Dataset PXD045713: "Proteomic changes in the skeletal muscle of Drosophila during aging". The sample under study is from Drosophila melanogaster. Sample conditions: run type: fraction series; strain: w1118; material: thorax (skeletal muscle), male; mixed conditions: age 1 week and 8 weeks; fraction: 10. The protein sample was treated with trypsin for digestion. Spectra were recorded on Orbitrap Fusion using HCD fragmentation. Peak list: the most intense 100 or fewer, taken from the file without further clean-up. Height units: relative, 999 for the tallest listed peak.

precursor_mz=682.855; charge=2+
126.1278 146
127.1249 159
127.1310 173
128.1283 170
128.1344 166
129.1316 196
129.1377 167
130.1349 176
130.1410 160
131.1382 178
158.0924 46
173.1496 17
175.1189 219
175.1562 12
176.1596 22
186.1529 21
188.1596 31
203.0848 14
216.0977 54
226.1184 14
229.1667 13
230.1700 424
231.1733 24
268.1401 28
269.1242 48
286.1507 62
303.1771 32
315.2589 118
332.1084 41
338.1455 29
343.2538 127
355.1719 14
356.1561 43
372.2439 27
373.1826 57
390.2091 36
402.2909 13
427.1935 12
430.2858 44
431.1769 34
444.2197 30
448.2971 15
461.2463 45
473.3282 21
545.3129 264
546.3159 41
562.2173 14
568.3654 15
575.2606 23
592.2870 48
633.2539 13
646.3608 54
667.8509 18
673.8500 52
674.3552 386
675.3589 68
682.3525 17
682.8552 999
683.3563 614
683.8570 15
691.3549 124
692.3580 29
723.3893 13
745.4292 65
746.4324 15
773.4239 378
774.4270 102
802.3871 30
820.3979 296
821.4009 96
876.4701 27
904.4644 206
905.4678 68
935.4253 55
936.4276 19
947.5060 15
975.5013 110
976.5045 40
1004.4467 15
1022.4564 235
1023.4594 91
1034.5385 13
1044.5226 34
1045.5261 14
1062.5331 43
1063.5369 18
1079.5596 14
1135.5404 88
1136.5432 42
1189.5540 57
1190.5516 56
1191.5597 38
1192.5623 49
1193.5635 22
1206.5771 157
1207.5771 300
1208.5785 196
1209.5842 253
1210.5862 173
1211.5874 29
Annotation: 126.1278 reporter, 127.1249 reporter, 127.1310 reporter, 128.1283 reporter, 128.1344 reporter, 129.1316 reporter, 129.1377 reporter, 130.1349 reporter, 130.1410 reporter, 131.1382 reporter, 158.0924 y1-NH3+, 175.1189 y1+, 203.0848 internal-MA, 216.0977 internal-SQ, 230.1700 whole tag, 231.1733 whole tag iso1, 286.1507 y2-NH3+, 303.1771 y2+, 315.2589 a1+, 332.1084 internal-SDE, 343.2538 b1+, 373.1826 y3-NH3+, 390.2091 y3+, 402.2909 a2+, 430.2858 b2+, 431.1769 internal-SDEV, 444.2197 y4-NH3+, 461.2463 y4+, 545.3129 b3+, 546.3159 b3+ iso1, 575.2606 y5-NH3+, 592.2870 y5+, 646.3608 a4+, 673.8500 precursor-H2O++, 674.3552 b4+, 675.3589 b4+ iso1, 682.8552 precursor++, 683.3563 precursor++ iso1, 683.8570 precursor++ iso2, 691.3549 y6+, 692.3580 y6+ iso1, 745.4292 a5+, 746.4324 a5+ iso1, 773.4239 b5+, 774.4270 b5+ iso1, 802.3871 y7-H2O+, 820.3979 y7+, 821.4009 y7+ iso1, 876.4701 a6+, 904.4644 b6+, 905.4678 b6+ iso1, 935.4253 y8+, 936.4276 y8+ iso1, 947.5060 a7+, 975.5013 b7+, 976.5045 b7+ iso1, 1004.4467 y9-H2O+, 1022.4564 y9+, 1023.4594 y9+ iso1, 1034.5385 a8+, 1044.5226 b8-H2O+, 1045.5261 b8-H2O+ iso1, 1062.5331 b8+, 1063.5369 b8+ iso1
Call: [TMT6plex]-LSDEVMASQR
Chance of being right: 0.99
Elemental formula: C53[13C]4H98N15[15N]O20S; Theoretical neutral mass: 1363.6969 Da; Intensity explained: 80%; Cleavages seen: 9 of 9; Residues whose order the peaks leave open: none